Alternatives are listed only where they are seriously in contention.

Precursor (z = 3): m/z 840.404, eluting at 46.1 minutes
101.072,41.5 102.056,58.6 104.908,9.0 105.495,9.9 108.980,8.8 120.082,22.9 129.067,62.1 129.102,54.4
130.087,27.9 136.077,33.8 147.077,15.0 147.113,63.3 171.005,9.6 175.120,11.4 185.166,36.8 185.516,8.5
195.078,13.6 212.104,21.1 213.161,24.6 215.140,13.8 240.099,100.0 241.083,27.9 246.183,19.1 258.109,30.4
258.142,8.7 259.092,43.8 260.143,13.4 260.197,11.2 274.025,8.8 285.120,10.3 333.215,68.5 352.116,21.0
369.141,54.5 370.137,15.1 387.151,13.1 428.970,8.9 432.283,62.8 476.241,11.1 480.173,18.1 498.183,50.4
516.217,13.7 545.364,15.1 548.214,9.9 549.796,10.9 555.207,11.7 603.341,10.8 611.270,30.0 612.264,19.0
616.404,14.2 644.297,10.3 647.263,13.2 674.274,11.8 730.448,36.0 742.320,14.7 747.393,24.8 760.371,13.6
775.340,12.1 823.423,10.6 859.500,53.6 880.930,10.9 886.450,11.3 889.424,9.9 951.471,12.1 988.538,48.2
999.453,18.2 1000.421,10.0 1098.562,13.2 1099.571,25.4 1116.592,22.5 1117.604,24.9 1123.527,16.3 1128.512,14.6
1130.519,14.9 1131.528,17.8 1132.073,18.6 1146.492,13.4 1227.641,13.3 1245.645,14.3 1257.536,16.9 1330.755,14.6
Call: EQEEIMKEEEQQEENAIVSVK
Probability: 99%
Monoisotopic mass: 2518.1745 Da; Intensity explained: 64%; Backbone bonds with an ion: 13 of 20; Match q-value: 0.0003; Protein's organism: Saccharomyces cerevisiae; Neutral mass: 2518.190 Da
Annotated peaks:
y1+ +K: 147.113
y2+ +V: 246.183
y3+ +S: 333.215
y4+ +V: 432.283
y5+ +I: 545.364
y6+ +A: 616.404
y7+ +N: 730.448
y8+ +E: 859.500
y9+ +E: 988.538
y10+ +Q: 1116.592
b2+ +EQ: 258.109
b3+ +E: 387.151
b9+: 1146.492
y1-H2O+: 129.102
y1-NH3+: 130.087
y10-NH3+: 1099.571
y10-H2O++: 549.796
y11-NH3+: 1227.641
b2-H2O+: 240.099
b2-NH3+: 241.083
b3-H2O+: 369.141
b4-H2O+: 498.183
b5-H2O+: 611.270
b6-H2O+: 742.320
b8-H2O+: 999.453
b8-NH3+: 1000.421
b10-H2O+: 1257.536
b19-H2O++: 1128.512
a1+: 102.056
internal IV-CO: 185.166
internal IV: 213.161
internal EE: 259.092
internal MK: 260.143
immonium Q: 101.072
y10+ isotope: 1117.604

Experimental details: Source organism: Saccharomyces cerevisiae. Recorded for this sample: material: mitochondria; genotype: wild type; method: Orbitrap Exploris 480, DDA positive mode. The proteins had been digested by trypsin. Frag. method: HCD.